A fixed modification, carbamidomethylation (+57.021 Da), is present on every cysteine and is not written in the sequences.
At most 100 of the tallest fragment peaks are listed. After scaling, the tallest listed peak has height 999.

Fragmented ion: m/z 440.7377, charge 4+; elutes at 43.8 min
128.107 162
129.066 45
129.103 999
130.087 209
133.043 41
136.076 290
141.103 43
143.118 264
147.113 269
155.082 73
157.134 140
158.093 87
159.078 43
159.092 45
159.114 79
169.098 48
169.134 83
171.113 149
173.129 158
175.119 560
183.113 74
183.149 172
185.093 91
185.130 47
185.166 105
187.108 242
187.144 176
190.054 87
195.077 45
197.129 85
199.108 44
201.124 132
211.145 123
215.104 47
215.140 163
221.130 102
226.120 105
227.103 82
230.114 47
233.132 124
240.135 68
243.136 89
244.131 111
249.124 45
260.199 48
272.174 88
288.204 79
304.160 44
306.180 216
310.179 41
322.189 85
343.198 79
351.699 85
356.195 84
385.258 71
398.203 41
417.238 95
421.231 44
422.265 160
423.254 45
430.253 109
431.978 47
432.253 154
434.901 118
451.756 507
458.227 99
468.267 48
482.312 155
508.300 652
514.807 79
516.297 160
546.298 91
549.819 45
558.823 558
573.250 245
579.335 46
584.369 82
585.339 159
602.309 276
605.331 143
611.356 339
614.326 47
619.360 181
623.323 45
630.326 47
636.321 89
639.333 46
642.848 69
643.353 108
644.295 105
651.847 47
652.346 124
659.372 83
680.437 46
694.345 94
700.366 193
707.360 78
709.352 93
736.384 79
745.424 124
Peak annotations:
| m/z | ion |
|---|---|
| 175.12 | y_1 |
| 304.16 | y_2 |
| 417.24 | y_3 |
| 546.30 | y_4 |
| 659.37 | y_5 |
| 451.76 | y_7 2+ |
| 508.30 | y_8 2+ |
| 558.82 | y_9 2+ |
| 651.85 | y_11 2+ |
| 434.90 | y_11 3+ |
| 244.13 | b_2 |
| 343.20 | b_3 |
| 458.23 | b_4 |
| 573.25 | b_5 |
| 644.30 | b_6 |
| 158.09 | y_1-NH3 |
| 549.82 | y_9-H2O 2+ |
| 585.34 | y_10-H2O 2+ |
| 642.85 | y_11-H2O 2+ |
| 643.35 | y_11-NH3 2+ |
| 700.37 | y_12-H2O 2+ |
| 226.12 | b_2-H2O |
| 227.10 | b_2-NH3 |
Candidate sequences:
* KDVDDATLSRLELER [99%]
PTMs: none
Elemental formula: C73H126N22O28
Error: +6.0 ppm
Intensity explained: 32%
Cleavages seen: 12 of 14
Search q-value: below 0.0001
Order not fixed by the main ion series: K1-D2, S9-R10

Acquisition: The study covers Homo sapiens and Mus musculus. Experimental condition: strain: hiPSC-derived induced neurons; material: induced neurons; time: 3 weeks; extract: postsynaptic density fraction. Digest: trypsin. MS2 spectra: HCD, acquired on Q Exactive.